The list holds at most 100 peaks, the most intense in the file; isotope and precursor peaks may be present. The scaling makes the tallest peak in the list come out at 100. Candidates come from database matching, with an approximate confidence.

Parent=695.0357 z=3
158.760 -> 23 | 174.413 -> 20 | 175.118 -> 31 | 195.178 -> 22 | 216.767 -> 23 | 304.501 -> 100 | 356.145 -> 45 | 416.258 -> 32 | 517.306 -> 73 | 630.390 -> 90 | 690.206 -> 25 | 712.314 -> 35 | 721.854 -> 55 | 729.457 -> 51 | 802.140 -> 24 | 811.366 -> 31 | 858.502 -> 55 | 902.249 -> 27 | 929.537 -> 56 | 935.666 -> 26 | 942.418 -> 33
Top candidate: ETPEEVAADVLAEVITAAVR (highly likely, 90%)
PTMs: none; Calculated monoisotopic mass: 2082.0845 Da; Precursor mass error: +0.4 ppm; Matched intensity: 49%; Bond coverage: 7 of 19; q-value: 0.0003; Species: Homo sapiens; Observed mass: 2082.085 Da; Order taken from the database: E1-L11, A17-V19
Annotation: y1 (175.12), internal-PEE (356.15), y4 (416.26), y5 (517.31), y6 (630.39), y7 (729.46), y8 (858.50), y9 (929.54)

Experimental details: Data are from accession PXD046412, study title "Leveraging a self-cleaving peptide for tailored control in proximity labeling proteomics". Derived from Homo sapiens. Recorded for this sample: material: cells; extract: streptavidin pull-down of biotinylated proteins. Digestion of the proteins employed trypsin. Mass spectrometer used: Q Exactive HF. The software merged each recognised isotope cluster into one peak at charge 1.